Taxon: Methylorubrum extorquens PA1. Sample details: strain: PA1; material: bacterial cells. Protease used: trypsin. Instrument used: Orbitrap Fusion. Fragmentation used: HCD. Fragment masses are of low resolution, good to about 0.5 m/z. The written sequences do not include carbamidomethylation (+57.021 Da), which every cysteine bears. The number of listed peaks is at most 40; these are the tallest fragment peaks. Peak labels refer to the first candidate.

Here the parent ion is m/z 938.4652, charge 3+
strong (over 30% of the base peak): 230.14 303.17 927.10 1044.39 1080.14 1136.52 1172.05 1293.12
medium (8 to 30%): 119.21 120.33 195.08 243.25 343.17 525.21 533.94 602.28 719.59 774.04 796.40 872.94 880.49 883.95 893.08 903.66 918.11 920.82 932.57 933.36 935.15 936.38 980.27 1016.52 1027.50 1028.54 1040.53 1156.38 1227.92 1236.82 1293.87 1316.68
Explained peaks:
  303.17 y2 +QR
  602.28 y5 +ALD
  880.49 y7 +YD
  1027.50 y8 +F
  1156.38 y9 +E
  872.94 y14(2+)
  1044.39 y17(2+) +ENV
  1136.52 y19(2+) +LA
  1172.05 y20(2+) +A
  1293.12 y22(2+) +LE
  230.14 b2 +TQ
  343.17 b3 +L
  525.21 b5-H2O
  932.57 p-H2O(3+)
  1028.54 y8 isotope
Ranked matches:
1) TQLEALAENVRDFGIEFYDALDQR (strong, 90%)
PTMs: none
Error: +2.5 ppm
Cleavages seen: 11 of 23
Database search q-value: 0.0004
From protein: 3-isopropylmalate dehydratase large subunit (leuC, B7KRK4)
Location: 83-106
Protein's organism: Methylorubrum extorquens